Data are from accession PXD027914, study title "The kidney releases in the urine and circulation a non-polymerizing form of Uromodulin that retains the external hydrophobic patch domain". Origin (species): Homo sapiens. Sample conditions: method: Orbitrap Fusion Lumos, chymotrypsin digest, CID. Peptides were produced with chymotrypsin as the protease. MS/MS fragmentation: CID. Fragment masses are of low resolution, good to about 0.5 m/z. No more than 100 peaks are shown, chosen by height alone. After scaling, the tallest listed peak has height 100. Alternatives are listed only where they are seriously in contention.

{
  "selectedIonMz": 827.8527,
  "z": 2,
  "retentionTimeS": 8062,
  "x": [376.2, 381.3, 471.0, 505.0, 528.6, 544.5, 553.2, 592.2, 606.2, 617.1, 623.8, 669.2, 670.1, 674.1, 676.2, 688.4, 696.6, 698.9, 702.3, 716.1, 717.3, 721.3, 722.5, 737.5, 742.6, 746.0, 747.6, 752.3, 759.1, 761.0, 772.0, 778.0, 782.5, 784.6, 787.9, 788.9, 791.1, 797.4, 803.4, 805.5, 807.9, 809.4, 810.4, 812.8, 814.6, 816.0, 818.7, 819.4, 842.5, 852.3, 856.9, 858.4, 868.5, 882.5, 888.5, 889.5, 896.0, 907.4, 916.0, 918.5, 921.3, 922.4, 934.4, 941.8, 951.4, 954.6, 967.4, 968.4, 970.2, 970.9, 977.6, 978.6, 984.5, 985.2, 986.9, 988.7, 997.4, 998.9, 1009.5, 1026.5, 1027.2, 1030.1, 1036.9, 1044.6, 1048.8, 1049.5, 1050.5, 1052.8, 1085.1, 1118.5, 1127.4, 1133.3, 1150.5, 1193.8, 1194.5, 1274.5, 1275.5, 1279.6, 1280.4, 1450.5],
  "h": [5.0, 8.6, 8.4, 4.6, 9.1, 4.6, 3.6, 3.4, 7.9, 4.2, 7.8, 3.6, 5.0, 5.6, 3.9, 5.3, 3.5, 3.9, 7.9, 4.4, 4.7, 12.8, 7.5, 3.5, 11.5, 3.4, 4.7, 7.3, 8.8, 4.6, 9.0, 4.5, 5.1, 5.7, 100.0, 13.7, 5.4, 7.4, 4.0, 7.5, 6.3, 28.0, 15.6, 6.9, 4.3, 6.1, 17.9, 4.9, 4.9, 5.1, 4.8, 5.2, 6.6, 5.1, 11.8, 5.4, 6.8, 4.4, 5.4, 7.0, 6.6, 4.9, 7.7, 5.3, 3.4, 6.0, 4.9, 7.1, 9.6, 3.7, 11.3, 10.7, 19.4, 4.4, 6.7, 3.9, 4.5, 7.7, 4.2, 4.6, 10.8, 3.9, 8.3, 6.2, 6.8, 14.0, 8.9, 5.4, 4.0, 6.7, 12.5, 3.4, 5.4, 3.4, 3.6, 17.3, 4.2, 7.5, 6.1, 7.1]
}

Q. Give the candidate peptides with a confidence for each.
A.
1) ALPVFC(+57.02)DMDTEGGGW, high

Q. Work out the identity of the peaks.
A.
818.7	precursor-H2O(2+)
1274.5	y11
1049.5	b9
721.3	y7
1127.4	y10
1050.5	b9 isotope
381.3	b4
934.4	b8
1279.6	b11
722.5	y7 isotope
1450.5	b14
1280.4	b11 isotope
1150.5	b10
688.4	b6
852.3	y8
376.2	y4
967.4	y9
1275.5	y11 isotope
803.4	b7